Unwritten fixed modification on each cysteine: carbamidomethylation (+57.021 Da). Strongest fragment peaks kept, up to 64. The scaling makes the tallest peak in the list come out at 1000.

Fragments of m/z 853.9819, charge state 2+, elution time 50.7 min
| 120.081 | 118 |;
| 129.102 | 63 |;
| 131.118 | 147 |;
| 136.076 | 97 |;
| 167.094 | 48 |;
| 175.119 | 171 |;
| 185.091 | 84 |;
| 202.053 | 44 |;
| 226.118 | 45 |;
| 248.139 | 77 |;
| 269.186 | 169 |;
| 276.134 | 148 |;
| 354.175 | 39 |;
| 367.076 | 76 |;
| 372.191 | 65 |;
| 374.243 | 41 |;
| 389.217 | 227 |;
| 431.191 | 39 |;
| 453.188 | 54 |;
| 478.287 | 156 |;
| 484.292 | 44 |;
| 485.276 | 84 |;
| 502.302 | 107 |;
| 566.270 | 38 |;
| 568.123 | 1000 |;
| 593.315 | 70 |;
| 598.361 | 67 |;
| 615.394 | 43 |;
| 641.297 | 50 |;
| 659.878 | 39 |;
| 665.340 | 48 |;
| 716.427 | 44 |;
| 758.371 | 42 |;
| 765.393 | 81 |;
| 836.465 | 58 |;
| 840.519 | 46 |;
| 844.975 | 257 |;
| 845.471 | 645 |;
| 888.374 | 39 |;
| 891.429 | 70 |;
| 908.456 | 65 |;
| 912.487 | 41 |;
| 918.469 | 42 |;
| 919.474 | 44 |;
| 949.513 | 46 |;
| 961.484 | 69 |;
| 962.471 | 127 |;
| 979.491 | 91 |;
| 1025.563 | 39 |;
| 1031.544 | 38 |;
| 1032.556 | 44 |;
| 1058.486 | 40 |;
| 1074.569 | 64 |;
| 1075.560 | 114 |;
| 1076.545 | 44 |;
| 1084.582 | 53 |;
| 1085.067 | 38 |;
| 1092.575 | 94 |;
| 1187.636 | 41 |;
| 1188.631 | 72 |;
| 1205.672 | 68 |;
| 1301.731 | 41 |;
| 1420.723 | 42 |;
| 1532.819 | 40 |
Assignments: 175.119 (y_1), 478.287 (y_3), 593.315 (y_4), 908.456 (y_7), 979.491 (y_8), 1092.575 (y_9), 1205.672 (y_10), 659.878 (y_11++), 276.134 (b_2), 389.217 (b_3), 502.302 (b_4), 891.429 (y_7-NH3), 961.484 (y_8-H2O), 962.471 (y_8-NH3), 1074.569 (y_9-H2O), 1075.560 (y_9-NH3), 1188.631 (y_10-NH3), 1301.731 (y_11-NH3), 372.191 (b_3-NH3), 484.292 (b_4-H2O), 485.276 (b_4-NH3), 598.361 (b_5-NH3), 248.139 (a_2), 844.975 (parent-H2O++), 845.471 (parent-NH3++), 374.243 (FLL internal), 120.081 (immonium F)
Proposed peptide: QFLLLLASVEDFRR
Conf.: very strong, 99%
Modified residues: none; Chemical formula: C79H127N21O21; Calculated mass: 1705.9515 Da; Matched intensity: 52%; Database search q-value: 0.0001; Protein: leucine--tRNA ligase (TGGT1_292080, S7UPR1); Location: 1077-1090; Stretches of unproven order: Q1-F2, S8-E10, F12-R13

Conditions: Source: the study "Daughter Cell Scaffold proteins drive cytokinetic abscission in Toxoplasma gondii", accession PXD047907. The specimen is from Toxoplasma gondii GT1. The sample: material: tachyzoites. Proteolytic enzyme: trypsin. The mass spectrometer was Q Exactive.